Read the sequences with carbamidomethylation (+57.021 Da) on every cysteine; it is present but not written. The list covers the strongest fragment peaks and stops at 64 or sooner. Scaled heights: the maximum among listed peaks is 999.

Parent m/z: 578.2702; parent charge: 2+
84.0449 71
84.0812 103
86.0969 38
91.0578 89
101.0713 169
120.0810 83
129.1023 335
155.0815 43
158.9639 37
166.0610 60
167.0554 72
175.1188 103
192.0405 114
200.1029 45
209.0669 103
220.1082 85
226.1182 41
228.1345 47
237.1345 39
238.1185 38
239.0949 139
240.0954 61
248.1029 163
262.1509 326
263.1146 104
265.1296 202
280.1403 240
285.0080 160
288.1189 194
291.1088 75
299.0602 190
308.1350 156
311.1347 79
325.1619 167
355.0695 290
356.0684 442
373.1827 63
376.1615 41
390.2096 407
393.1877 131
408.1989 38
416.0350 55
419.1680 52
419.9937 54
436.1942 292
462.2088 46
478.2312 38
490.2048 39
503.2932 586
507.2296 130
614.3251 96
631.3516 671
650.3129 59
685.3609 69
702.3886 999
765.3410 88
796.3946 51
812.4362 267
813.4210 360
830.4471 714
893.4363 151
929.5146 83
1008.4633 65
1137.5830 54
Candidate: FDKDAYKPGD (0.90)
Mods: none; Formula: C52H74N12O18; Monoisotopic mass: 1154.5244 Da; Precursor error: +1.2 ppm; Intensity explained: 8%; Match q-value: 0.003; Protein: Putative Surface associated S-layer protein (NCAV_0187, A0A2K5AP30); Position in protein: 1007-1016; Protein's organism: Candidatus Nitrosocaldus; Measured neutral mass: 1154.526 Da
Identified fragments:
84.0812 → immonium K-NH3
120.0810 → immonium F
288.1189 → y3
373.1827 → b3-H2O
650.3129 → y6
765.3410 → y7
893.4363 → y8
1008.4633 → y9

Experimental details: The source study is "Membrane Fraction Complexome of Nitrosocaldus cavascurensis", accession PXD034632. Sample from Candidatus Nitrosocaldus cavascurensis. Experimental condition: material: cell membrane fraction; medium: freshwater medium with 1 mM ammonium chloride and 1 mM pyruvate; setting: bioreactor batch culture at 68 °C, pH 7.0; extract: n-dodecyl-beta-D-maltoside solubilized membrane proteins, blue-native PAGE gel bands. The digest was prepared with trypsin. The spectra were recorded on Q Exactive HF. The software merged each recognised isotope cluster into one peak at charge 1.